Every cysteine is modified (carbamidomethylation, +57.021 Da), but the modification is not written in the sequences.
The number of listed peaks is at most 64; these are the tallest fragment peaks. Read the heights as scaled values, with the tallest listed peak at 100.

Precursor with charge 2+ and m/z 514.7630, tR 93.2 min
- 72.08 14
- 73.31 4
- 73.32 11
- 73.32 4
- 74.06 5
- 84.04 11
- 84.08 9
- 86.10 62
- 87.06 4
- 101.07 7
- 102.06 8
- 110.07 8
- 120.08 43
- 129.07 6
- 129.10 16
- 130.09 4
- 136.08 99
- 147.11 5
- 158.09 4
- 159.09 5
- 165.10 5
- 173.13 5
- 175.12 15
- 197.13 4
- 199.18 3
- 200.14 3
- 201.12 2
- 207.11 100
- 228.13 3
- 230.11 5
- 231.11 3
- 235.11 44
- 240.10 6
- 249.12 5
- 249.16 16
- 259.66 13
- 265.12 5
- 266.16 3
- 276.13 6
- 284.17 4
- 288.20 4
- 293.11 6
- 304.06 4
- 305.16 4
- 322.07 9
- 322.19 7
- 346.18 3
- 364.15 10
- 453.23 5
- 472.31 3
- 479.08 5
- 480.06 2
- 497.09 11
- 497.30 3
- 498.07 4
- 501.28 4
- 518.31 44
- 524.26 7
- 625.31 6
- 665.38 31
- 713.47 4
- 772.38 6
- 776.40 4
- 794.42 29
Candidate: AYEFPVFR, 98%
Modifications: none
Formula: C51H69N11O12
Monoisotopic mass: 1027.5127 Da
Share of listed intensity explained: 63%
Cleavages seen: 5 of 7
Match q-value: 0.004
Observed mass: 1027.511 Da
Cleavage: one end was not made by the enzyme
Stretches of unproven order: A1-Y2, P5-V6
Ion assignments:
  72.08 Imm-V
  84.04 Imm-E-H2O
  102.06 Imm-E
  120.08 Imm-F
  136.08 Imm-Y
  158.09 y1-NH3
  175.12 y1
  197.13 int(PV)
  207.11 a2
  235.11 b2
  259.66 y4++
  265.12 int(YE-CO)
  293.11 int(YE)
  305.16 y2-NH3
  322.19 y2
  364.15 b3
  501.28 y4-NH3
  518.31 y4
  665.38 y5
  776.40 y6-H2O
  794.42 y6

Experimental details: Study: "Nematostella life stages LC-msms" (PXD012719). The sample comes from Nematostella vectensis. Proteolysis: trypsin. MS instrument: Q Exactive | fragmentation: HCD.